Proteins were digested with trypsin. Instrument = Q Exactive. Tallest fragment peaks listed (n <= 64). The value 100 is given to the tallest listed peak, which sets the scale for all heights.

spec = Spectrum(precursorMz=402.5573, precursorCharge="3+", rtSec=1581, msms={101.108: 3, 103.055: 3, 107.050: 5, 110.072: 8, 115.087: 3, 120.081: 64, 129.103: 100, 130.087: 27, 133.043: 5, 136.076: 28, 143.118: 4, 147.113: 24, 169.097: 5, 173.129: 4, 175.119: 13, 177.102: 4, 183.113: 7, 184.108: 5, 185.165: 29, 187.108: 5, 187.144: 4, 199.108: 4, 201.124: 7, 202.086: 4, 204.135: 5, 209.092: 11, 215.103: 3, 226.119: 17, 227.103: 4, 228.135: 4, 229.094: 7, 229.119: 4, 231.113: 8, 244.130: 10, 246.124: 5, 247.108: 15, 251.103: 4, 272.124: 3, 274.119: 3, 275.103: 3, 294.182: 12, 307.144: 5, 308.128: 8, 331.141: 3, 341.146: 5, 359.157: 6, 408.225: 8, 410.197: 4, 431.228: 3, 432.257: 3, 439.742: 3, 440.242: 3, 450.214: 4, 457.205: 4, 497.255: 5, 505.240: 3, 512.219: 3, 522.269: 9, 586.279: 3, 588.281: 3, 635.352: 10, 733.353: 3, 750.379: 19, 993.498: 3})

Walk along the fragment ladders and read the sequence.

Precursor m/z 402.5573 at 3+ works out to 1204.650 Da neutral mass.

Start at 19.018 (water plus a proton) and follow the y series from the C-terminus:
y1 147.113: +128.095 = K
y2 294.182: +147.069 = F
y3 408.225: +114.043 = N
y4 522.269: +114.044 = N
y5 635.352: +113.083 = L/I
y6 750.379: +115.027 = D
y8 993.498: +243.119 = maybe D + K, or G + W, or R + S; order not shown
Difference between MH+ and the last y ion: 212.16 = maybe L/I + V; order not shown

Together the steps give <212.16><243.119>DLNNFK, with each open stretch written as its mass. Mass does not tell L from I, so L stands for either.

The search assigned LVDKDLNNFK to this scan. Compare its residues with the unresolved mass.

- LV: calculated 212.152, observed 212.16
- DK: calculated 243.122, observed 243.119
Its calculated mass is 1204.645 Da, and the precursor gives 1204.650.

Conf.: high
Annotated peaks: 147.113 y1; 294.182 y2; 408.225 y3; 522.269 y4; 635.352 y5; 750.379 y6; 439.742 y7++; 993.498 y8; 497.255 y8++; 129.103 y1-H2O; 130.087 y1-NH3; 505.240 y4-NH3; 733.353 y6-NH3; 431.228 y7-NH3++; 185.165 a2; 359.157 int(DKD); 457.205 int(DLNN); 101.108 Imm-K; 120.081 Imm-F; 440.242 y7++ 13C